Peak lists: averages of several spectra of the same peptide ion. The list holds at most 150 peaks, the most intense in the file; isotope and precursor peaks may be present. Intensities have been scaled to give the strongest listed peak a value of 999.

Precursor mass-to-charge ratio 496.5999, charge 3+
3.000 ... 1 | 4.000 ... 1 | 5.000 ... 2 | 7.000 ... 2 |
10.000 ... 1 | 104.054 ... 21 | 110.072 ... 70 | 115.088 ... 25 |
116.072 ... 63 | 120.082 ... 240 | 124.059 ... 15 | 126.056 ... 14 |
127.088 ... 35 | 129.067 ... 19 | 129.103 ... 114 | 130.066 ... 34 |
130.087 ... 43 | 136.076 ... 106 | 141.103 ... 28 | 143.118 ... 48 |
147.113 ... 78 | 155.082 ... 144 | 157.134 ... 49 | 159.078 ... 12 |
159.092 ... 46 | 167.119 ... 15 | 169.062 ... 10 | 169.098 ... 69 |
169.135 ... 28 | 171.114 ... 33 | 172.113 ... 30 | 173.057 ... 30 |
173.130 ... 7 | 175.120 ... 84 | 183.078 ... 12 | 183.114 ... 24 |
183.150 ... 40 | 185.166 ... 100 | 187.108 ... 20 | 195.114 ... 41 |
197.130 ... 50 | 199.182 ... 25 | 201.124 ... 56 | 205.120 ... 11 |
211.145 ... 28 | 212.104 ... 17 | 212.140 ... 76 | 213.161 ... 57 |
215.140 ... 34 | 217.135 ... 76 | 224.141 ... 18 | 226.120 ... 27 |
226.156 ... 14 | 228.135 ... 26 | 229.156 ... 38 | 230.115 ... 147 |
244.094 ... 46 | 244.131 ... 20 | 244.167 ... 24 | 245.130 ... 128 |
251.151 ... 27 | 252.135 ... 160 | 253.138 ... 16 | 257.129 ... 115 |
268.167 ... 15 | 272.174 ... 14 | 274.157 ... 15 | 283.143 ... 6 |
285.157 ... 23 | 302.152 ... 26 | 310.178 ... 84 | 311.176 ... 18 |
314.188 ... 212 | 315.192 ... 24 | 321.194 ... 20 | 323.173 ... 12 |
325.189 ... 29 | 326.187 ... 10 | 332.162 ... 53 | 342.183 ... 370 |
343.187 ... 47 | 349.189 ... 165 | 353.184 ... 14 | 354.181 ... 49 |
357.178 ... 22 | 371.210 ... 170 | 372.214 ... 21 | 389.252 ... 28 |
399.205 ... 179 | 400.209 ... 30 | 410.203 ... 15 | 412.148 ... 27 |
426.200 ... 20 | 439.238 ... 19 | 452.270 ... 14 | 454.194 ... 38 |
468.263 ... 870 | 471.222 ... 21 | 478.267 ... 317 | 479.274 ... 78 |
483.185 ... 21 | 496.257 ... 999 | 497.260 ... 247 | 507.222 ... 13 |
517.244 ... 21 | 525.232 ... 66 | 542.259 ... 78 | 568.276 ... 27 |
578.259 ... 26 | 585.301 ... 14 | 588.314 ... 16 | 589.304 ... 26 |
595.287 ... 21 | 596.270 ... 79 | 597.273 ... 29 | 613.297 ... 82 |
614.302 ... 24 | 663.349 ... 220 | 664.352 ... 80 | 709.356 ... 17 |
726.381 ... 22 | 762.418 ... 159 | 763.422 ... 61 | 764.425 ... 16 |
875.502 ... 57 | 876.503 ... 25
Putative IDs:
#1 N[Deamidated]GALNAAIVGQPAYK | 0.99
Modified residues: deamidation on N1
Monoisotopic mass: 1486.7780 Da
Intensity explained: 27%
Protein match: Bifunctional aldehyde-alcohol dehydrogenase AdhE (adhE, P0A9Q7)
Species: Escherichia coli
Order not shown by the fragments: N1-G2, G10-Q11, P12-A13
Identified fragments: 129.103 y1-H2O; 130.087 y1-NH3; 136.076 imm. Y; 147.113 y1; 173.057 b2; 244.094 b3; 257.129 int NAA; 283.143 int GQP; 285.157 int VGQ; 310.178 y2; 311.176 y2 isotope; 332.162 int PAY; 354.181 int GQPA; 357.178 b4; 454.194 b5-NH3; 471.222 b5; 478.267 y4; 479.274 y4 isotope; 525.232 b6-NH3; 542.259 b6; 585.301 a7; 589.304 y5-NH3; 595.287 b7-H2O; 596.270 b7-NH3; 597.273 b7-NH3 isotope; 613.297 b7; 614.302 b7 isotope; 663.349 y6; 664.352 y6 isotope; 709.356 b8-NH3; 726.381 b8; 762.418 y7; 763.422 y7 isotope; 764.425 y7 2nd isotope; 875.502 y8; 876.503 y8 isotope

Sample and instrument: Sample from Escherichia coli. Fragmentation = HCD.